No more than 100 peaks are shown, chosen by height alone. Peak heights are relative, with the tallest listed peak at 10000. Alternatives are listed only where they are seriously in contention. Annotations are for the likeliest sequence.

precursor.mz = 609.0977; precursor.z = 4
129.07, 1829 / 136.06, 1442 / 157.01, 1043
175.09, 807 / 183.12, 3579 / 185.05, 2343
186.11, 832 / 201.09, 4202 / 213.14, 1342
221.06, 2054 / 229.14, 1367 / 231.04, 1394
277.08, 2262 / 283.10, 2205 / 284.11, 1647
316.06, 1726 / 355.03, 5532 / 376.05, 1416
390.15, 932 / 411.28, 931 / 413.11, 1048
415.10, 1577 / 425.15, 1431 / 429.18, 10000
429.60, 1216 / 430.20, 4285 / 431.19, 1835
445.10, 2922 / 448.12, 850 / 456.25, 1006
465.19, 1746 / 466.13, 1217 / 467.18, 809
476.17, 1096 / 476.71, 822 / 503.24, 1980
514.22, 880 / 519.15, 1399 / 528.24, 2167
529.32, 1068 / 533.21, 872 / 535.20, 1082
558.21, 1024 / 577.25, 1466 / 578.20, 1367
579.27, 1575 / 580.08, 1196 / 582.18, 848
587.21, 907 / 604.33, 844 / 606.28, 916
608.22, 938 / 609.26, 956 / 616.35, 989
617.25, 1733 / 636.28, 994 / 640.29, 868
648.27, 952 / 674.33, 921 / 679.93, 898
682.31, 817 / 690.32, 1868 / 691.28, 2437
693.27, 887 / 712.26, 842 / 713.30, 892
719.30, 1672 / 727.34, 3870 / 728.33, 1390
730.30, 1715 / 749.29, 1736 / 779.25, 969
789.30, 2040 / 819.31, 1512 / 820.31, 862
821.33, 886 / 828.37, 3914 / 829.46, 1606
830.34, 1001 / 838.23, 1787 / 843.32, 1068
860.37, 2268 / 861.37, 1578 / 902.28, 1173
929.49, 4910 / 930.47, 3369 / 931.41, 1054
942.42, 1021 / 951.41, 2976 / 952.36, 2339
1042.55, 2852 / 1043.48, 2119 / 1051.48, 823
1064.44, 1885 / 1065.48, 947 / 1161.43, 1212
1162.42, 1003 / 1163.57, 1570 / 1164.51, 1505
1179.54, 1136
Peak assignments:
201.09 → a2
355.03 → b6++
425.15 → b4-H2O
429.18 → y4
528.24 → y5
691.28 → b6-NH3
727.34 → y7
728.33 → y7 iso1
789.30 → b7-H2O
828.37 → y8
829.46 → y8 iso1
860.37 → b8-H2O
929.49 → y9
930.47 → y9 iso1
1042.55 → y10
1043.48 → y10 iso1
1051.48 → b20++
1064.44 → b10
1065.48 → b10 iso1
1179.54 → b11
Peptide matches:
1. EVLTQHVAVSDIVITTAQVPGKK | very high, 99%
Modified residues: none
Chemical formula: C108H185N29O34
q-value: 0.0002
From protein: NAD(P) transhydrogenase subunit alpha part 1 (Tery_4705, Q10VQ6)
Position in protein: 242-264

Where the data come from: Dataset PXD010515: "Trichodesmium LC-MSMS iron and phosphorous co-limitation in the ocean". The sample was taken from Trichodesmium erythraeum IMS101. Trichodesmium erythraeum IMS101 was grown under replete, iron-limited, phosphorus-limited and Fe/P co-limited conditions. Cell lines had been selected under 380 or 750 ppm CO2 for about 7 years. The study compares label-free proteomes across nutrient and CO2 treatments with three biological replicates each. Sample details: strain: IMS101. Enzyme used for proteolysis: trypsin. Data were collected on Orbitrap Fusion. MS2 resolution: low (0.5 m/z tolerance).